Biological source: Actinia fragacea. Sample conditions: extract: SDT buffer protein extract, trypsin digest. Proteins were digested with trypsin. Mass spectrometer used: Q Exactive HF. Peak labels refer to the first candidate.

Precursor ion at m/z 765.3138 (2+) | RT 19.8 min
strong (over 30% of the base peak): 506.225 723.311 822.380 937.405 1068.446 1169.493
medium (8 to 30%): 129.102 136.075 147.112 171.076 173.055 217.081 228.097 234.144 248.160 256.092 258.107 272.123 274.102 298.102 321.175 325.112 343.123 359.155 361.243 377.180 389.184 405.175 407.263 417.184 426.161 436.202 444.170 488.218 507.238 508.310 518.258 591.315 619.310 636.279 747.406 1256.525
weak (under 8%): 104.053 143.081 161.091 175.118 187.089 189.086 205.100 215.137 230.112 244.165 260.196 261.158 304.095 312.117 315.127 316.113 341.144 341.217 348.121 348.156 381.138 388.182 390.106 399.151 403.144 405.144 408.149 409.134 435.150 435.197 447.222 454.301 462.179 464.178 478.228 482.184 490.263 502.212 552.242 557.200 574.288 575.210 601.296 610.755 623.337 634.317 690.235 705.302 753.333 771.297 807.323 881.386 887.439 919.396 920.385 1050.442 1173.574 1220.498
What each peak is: 147.112 = y1 +K, 234.144 = y2 +S, 321.175 = y3 +S, 436.202 = y4 +D, 507.238 = y5 +A, 636.279 = y6 +E, 723.311 = y7 +S, 822.380 = y8 +V, 937.405 = y9 +D, 1068.446 = y10 +M, 1169.493 = y11 +T, 1256.525 = y12 +S, 173.055 = b2 +GD, 274.102 = b3 +T, 462.179 = b5 +ST, 129.102 = y1-H2O, 705.302 = y7-H2O, 919.396 = y9-H2O, 920.385 = y9-NH3, 1050.442 = y10-H2O, 256.092 = b3-H2O, 343.123 = b4-H2O, 444.170 = b5-H2O, 575.210 = b6-H2O, 690.235 = b7-H2O, 161.091 = int TS-CO, 171.076 = int TS-H2O, 189.086 = int TS, 217.081 = int DT, 298.102 = int EAD-H2O, 316.113 = int EAD, 348.121 = int TMD, 403.144 = int SEAD, 435.150 = int STMD, 104.053 = imm M
Hits:
1. GDTSTMDVSEADSSK [very high, 99%]
PTMs: none; Share of listed intensity explained: 60%; Backbone bonds with an ion: 13 of 14; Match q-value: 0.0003; Protein: Scaffold attachment factor B1-like isoform X1 (LOC116296390, A0A6P8I6C1); Observed mass: 1528.613 Da; Residues the ladder does not order: G1-D2